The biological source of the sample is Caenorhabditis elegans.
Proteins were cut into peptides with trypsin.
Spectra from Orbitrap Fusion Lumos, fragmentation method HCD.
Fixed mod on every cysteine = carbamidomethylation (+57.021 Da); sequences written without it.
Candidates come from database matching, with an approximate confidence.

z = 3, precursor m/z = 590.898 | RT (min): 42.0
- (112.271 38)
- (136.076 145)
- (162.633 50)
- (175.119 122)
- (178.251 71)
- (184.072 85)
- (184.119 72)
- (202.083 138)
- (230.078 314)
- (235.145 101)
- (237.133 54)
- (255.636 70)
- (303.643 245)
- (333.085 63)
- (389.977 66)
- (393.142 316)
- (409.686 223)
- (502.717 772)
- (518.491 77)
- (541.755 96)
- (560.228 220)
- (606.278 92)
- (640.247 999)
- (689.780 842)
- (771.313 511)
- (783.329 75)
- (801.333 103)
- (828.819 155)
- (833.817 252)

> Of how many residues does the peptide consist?
Length: 14 residues.

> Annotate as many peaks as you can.
y1 = 175.119, y4 = 606.278, y4++ = 303.643, y6++ = 409.686, y8++ = 502.717, y9++ = 560.228, y10++ = 640.247, y11++ = 689.780, y12++ = 771.313, y13++ = 828.819, b2 = 230.078, b3 = 393.142, y6-NH3 = 801.333, a2 = 202.083, internal CDG = 333.085, Y immonium = 136.076

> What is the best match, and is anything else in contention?
NDYVCDGEPDCRDR (firm)

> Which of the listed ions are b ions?
b2 and b3.

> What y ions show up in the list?
y1, y4, y6, y8, y9, y10, y11, y12 and y13.

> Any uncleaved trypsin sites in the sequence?
1; cleavage was missed after R12.